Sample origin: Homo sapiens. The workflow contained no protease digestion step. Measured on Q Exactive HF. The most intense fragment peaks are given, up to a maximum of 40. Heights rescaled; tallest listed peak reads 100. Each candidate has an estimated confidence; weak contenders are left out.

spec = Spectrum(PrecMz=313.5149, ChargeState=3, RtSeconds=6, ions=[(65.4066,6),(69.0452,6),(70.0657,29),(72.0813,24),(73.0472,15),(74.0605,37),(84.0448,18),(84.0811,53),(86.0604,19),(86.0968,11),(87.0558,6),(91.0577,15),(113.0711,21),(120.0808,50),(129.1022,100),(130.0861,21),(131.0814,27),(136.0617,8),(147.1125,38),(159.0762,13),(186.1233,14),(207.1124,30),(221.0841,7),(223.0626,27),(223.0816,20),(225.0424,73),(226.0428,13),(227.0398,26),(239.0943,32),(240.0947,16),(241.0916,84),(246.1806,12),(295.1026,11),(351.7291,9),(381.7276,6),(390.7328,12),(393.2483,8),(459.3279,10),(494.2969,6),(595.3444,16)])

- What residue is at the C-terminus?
  K, lysine.

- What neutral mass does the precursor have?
  It comes to 937.523 Da, via (m/z − 1.00728) × 3.

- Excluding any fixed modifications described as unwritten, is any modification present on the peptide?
  No, there is none to report.

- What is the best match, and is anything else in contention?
  1. GTGKTTFVK | 0.99

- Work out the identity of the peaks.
  72.0813 imm V, 74.0605 y1^2, 84.0811 imm K-17, 120.0808 imm F, 129.1022 y1-18, 130.0861 y1-17, 131.0814 a2, 147.1125 y1, 159.0762 b2, 246.1806 y2, 381.7276 y7-18^2, 390.7328 y7^2, 393.2483 y3, 494.2969 y4, 595.3444 y5

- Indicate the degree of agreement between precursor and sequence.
  m/z calculated: 313.5150. Resulting error: -0.4 ppm.